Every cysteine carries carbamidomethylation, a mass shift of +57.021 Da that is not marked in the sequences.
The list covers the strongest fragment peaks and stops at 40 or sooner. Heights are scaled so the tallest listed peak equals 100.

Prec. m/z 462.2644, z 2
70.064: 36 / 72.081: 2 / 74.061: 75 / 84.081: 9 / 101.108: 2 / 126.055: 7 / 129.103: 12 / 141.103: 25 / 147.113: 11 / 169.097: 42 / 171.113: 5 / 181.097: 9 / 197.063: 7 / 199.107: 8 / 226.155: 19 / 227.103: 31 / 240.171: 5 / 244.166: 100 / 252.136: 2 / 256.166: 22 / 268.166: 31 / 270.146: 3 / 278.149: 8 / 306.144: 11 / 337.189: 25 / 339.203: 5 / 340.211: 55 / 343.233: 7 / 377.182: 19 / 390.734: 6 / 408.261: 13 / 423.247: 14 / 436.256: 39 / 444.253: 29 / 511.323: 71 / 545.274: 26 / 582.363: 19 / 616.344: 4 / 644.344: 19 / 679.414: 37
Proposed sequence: (+42.01)-TTPAPAVPK
P(correct): 0.99
Lower-ranked matches: none found
Elemental formula: C42H70N10O13
Bonds covered: 7 of 8
Protein: Calpain catalytic domain-containing protein (SMACR_04079, A0A8S8ZMG9)
Species: Sordaria macrospora
Order taken from the database: P5-A6
Peaks accounted for:
70.064,Imm-P
72.081,Imm-V
74.061,Imm-T
84.081,Imm-K-NH3
101.108,Imm-K
129.103,y1-H2O
141.103,internal PA-CO
147.113,y1
169.097,internal PA
171.113,internal AV
181.097,internal TP-H2O
199.107,internal TP
226.155,y2-H2O
227.103,b2-H2O
244.166,y2
252.136,internal TPA-H2O
256.166,y5++
268.166,internal PAV
270.146,internal TPA
337.189,internal PAPA
339.203,internal APAV
340.211,y7++
343.233,y3
390.734,y8++
436.256,internal PAPAV
511.323,y5
582.363,y6
679.414,y7

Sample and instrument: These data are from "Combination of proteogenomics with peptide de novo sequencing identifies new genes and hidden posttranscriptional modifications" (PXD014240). The sample comes from Sordaria macrospora. Recorded for this sample: strain: R19027 (wild type); genotype: wild type; genome: PRJNA391581; material: mycelium; time: 7 days; medium: BMM liquid medium; method: trypsin digestion, pH 8. Protease for the digest: trypsin.